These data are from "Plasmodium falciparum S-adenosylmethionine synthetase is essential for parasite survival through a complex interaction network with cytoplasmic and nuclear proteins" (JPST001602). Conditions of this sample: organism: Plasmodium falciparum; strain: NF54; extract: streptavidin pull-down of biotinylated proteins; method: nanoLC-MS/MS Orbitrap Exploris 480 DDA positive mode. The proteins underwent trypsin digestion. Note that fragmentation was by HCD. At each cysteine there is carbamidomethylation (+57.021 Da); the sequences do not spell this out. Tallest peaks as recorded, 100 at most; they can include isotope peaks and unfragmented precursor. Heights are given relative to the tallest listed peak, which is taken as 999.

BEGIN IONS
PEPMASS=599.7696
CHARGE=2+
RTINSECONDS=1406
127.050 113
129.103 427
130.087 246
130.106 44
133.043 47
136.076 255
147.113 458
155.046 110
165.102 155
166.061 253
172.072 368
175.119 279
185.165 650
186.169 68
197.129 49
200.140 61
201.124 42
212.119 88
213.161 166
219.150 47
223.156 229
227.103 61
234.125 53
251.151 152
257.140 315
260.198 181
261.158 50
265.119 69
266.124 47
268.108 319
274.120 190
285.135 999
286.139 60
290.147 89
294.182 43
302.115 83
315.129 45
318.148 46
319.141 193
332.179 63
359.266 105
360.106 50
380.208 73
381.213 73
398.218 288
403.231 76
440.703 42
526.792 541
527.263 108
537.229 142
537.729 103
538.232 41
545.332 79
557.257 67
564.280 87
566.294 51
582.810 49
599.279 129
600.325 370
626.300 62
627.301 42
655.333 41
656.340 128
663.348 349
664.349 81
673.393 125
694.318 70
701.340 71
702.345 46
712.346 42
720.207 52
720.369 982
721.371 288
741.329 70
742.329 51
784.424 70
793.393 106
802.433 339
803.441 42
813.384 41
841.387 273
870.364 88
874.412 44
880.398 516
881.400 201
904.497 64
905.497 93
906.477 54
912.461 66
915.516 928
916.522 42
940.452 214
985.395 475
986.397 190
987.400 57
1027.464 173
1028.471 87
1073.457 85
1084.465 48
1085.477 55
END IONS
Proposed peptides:
- GNFCGPYIDR (prob. 0.99)
Mods: only the fixed ones | Elemental formula: C52H75N15O16S | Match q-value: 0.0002
What each peak is: 175.119 y1, 290.147 y2, 403.231 y3, 566.294 y4, 663.348 y5, 332.179 y5²⁺, 720.369 y6, 880.398 y7, 440.703 y7²⁺, 1027.464 y8, 172.072 b2, 319.141 b3, 155.046 b2-NH3, 302.115 b3-NH3, 318.148 internal GPY, 133.043 immonium C(cam), 136.076 immonium Y, 664.349 y5+i, 721.371 y6+i, 881.400 y7+i, 1028.471 y8+i
Likely also present: FHLEQGEVIK (2+, m/z 600.33): 147.113 y1, 260.198 y2, 285.135 b2, 359.266 y3, 398.218 b3, 527.263 b4, 545.332 y5, 673.393 y6, 712.346 b6, 802.433 y7, 841.387 b7, 915.516 y8, 940.452 b8